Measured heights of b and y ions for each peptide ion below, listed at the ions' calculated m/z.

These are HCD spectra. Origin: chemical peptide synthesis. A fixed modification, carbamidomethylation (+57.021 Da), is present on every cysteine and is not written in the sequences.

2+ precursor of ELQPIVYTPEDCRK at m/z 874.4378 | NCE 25
243.1339[6] [b2]
371.1925[22] [b3]
463.2446[16] [y3]
581.3293[6] [b5]
584.2768[6] [y9++]
680.3978[6] [b6]
689.3452[100] [y11++]
753.3745[6] [y12++]
804.3669[38] [y6]
905.4146[28] [y7]
1068.4779[53] [y8]
1167.5463[34] [y9]
1280.6304[6] [y10]
1377.6831[81] [y11]

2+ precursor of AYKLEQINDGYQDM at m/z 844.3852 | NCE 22
150.0583[18] [y1]
235.1077[11] [b2]
265.0853[59] [y2]
363.2027[19] [b3]
393.1439[78] [y3]
476.2867[25] [b4]
556.2072[10] [y4]
605.3293[64] [b5]
613.2286[13] [y5]
648.3170[12] [b11++]
712.3463[32] [b12++]
727.3350[4] [y12++]
728.2556[19] [y6]
733.3879[50] [b6]
769.8597[74] [b13++]
842.2985[76] [y7]
846.4720[100] [b7]
955.3826[31] [y8]
960.5149[30] [b8]
1075.5419[31] [b9]
1083.4412[18] [y9]
1132.5634[18] [b10]
1212.4838[8] [y10]
1295.6266[47] [b11]
1325.5677[9] [y11]
1423.6852[18] [b12]
1453.6627[6] [y12]

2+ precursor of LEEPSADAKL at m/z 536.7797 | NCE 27
132.1019[2] [y1]
243.1339[89] [b2]
260.1969[6] [y2]
302.6687[3] [y6++]
331.2340[10] [y3]
351.1951[13] [y7++]
372.1765[29] [b3]
415.7163[5] [y8++]
446.2609[7] [y4]
471.2324[2] [b9++]
480.2376[2] [y9++]
517.2980[4] [y5]
604.3301[9] [y6]
701.3828[100] [y7]
742.3254[2] [b7]
830.4254[53] [y8]
941.4575[4] [b9]
959.4680[15] [y9]

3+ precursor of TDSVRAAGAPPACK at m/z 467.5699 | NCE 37
147.1128[18] [y1]
217.0819[31] [b2]
238.1203[10] [y4++]
286.6467[38] [y5++]
304.1139[2] [b3]
307.1435[85] [y2]
378.1806[23] [y3]
475.2333[100] [y4]
499.7636[1] [y10++]
549.2979[6] [y11++]
559.2834[6] [b5]
572.2861[100] [y5]
592.8138[22] [y12++]
630.3206[5] [b6]
643.3232[2] [y6]
650.3273[10] [y13++]
701.3577[7] [b7]
758.3792[45] [b8]
829.4163[26] [b9]